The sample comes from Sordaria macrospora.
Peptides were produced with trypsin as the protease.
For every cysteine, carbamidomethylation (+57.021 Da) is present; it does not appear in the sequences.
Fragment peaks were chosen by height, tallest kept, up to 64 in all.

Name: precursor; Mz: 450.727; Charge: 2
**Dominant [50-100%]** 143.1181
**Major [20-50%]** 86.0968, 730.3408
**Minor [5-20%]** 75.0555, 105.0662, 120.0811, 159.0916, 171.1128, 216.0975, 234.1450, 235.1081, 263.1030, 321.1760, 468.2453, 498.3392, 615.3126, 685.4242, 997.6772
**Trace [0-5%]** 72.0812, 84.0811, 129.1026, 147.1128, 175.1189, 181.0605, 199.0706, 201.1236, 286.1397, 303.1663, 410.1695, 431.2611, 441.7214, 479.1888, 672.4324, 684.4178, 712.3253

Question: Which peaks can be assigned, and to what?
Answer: 147.1128 y1, 234.1450 y2, 321.1760 y3, 468.2453 y4, 615.3126 y5, 730.3408 y6, 171.1128 b2, 286.1397 b3, 129.1026 y1-18, 303.1663 y3-18, 712.3253 y6-18, 143.1181 a2, 441.7214 p-18(2+), 235.1081 FS internal, 263.1030 DF internal, 410.1695 DFF internal, 84.0811 K-17 immonium, 86.0968 L/I immonium, 120.0811 F immonium

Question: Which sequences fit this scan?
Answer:
* GIDFFSSK (prob. 0.99)

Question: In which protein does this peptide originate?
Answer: Malate dehydrogenase (SMACR_08400, A0A8S8ZBS2), residues 279 to 286.

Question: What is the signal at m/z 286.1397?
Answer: You are looking at b3 at m/z 286.1397, which corresponds to the first 3 residues (GID), charge 1+.

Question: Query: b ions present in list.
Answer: b2 and b3.

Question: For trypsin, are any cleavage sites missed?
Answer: None were missed.